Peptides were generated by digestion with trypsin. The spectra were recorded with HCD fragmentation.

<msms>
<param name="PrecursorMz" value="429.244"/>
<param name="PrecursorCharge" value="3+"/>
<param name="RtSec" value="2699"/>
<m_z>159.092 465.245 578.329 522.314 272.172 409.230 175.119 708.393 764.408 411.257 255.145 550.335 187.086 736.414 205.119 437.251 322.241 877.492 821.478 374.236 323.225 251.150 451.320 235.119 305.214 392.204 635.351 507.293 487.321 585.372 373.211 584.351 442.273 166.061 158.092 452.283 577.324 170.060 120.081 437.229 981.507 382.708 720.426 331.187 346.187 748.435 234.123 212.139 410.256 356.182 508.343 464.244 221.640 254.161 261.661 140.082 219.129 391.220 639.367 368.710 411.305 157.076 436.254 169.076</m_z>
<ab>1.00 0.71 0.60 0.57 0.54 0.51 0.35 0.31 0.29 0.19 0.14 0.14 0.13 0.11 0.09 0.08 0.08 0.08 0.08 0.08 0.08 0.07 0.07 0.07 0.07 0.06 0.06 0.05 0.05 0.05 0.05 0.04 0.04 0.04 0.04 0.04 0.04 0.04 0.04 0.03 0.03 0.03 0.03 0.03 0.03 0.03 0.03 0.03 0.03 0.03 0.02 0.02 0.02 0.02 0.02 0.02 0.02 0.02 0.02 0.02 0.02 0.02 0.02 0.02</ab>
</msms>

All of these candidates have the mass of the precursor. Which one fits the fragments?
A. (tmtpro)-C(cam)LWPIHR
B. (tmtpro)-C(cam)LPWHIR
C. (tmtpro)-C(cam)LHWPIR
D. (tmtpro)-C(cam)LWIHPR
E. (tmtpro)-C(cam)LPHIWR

Candidate D.

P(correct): 0.99
Fragment ions:
y1-NH3	158.092
Imm-W	159.092
y1	175.119
y3++	205.119
int. HP	235.119
int. IH	251.150
y2-H2O	254.161
y2-NH3	255.145
y4++	261.661
y2	272.172
intact tag	305.214
y5-NH3++	346.187
y3-H2O	391.220
y3-NH3	392.204
y3	409.230
int. WIH	437.229
a1	437.251
b1	465.245
y4	522.314
a2	550.335
b2	578.329
y5	708.393
a3	736.414
b3	764.408
y6	821.478
b4	877.492